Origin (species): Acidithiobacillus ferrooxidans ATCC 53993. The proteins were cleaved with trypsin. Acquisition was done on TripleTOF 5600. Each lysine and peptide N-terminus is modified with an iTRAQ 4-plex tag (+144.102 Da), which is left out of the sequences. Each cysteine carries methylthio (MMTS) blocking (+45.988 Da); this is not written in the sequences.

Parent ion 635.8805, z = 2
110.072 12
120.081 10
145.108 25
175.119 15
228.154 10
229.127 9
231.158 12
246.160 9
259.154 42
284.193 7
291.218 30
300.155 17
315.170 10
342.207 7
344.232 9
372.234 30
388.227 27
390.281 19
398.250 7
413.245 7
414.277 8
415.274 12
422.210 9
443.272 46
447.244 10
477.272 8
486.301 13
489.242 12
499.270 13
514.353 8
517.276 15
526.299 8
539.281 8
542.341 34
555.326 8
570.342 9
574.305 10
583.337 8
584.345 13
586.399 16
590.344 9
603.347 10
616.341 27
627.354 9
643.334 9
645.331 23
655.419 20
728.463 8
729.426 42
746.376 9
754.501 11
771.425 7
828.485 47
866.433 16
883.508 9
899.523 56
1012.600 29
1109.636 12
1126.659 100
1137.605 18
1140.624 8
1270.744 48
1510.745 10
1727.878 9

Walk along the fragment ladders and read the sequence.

The neutral mass of the precursor (m/z 635.8805, 2+) is 1269.746 Da.

Series: y; read from: C-terminus; start: water plus a proton (19.018):
y1 175.119: +156.101 = R
y2 246.160: +71.041 = A
y4 388.227: +142.067 = perhaps A + A
y5 517.276: +129.049 = E
y6 616.341: +99.065 = V
y7 729.426: +113.085 = L/I
y8 828.485: +99.059 = V
y9 899.523: +71.038 = A
y10 1012.600: +113.077 = L/I
How far from the last y ion to MH+? 258.15 = N with the terminal +144.10

Starting from a proton (1.007), the b series reads from the N-terminus:
b1 259.154: +258.147 = N with the terminal +144.10
b2 372.234: +113.080 = L/I
b3 443.272: +71.038 = A
b4 542.341: +99.069 = V
b5 655.419: +113.078 = L/I
b6 754.501: +99.082 = V

These steps get as far as NLAVLVE[142.067]AR, leaving the gaps open. I and L are not distinguished.

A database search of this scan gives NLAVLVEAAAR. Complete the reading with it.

AA weighs 142.074, for the gap of 142.067.
The whole peptide comes to 1269.753 Da, against 1269.746 measured.

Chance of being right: 99%
Assigned peaks: whole tag 145.108, y1 175.119, y2-NH3 229.127, a1 231.158, y2 246.160, b1 259.154, internal VEA 300.155, b2 372.234, y4 388.227, a3 415.274, b3 443.272, y5-H2O 499.270, y5 517.276, b4 542.341, y6 616.341, b5 655.419, y7 729.426, b6 754.501, y8 828.485, y9 899.523, y10 1012.600